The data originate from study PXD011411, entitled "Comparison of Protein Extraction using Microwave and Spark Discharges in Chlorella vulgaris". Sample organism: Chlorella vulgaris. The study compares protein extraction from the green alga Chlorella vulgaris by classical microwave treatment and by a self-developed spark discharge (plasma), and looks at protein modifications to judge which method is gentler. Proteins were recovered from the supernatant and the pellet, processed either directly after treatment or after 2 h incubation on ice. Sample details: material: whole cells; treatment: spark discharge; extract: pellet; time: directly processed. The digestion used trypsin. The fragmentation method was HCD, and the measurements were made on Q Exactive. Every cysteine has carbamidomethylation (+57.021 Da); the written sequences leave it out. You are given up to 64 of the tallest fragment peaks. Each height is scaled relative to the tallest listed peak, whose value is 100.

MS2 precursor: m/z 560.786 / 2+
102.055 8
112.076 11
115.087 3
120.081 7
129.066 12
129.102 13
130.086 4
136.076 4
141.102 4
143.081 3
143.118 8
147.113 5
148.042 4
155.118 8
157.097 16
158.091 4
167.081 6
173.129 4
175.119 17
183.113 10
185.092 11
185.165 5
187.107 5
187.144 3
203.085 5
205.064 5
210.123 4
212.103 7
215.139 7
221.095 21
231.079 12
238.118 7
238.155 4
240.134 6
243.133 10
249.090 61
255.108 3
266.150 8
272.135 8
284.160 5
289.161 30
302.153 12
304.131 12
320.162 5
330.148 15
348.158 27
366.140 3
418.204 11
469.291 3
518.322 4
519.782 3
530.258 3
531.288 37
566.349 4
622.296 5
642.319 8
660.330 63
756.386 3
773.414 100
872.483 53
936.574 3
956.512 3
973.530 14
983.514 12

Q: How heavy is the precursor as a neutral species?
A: (m/z − 1.00728) × 2 = 1119.557 Da.

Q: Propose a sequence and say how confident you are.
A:
1. M[Oxidation]TVIELENR, 99%

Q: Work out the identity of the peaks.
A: 102.055 imm. E, 158.091 y1-NH3, 175.119 y1, 185.092 b2-CH4SO, 215.139 internal-IE-CO, 221.095 a2, 231.079 b2-H2O, 243.133 internal-IE, 249.090 b2, 266.150 y4 2+, 272.135 y2-NH3, 284.160 b3-CH4SO, 289.161 y2, 320.162 a3, 330.148 b3-H2O, 348.158 b3, 418.204 y3, 531.288 y4, 642.319 y5-H2O, 660.330 y5, 756.386 y6-NH3, 773.414 y6, 872.483 y7, 956.512 y8-NH3, 973.530 y8

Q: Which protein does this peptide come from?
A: Glutaredoxin domain-containing protein (D9Q98_001263, A0A9D4TZK3), residues 44 to 52.

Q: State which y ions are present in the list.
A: y1, y2, y3, y4, y5, y6, y7 and y8.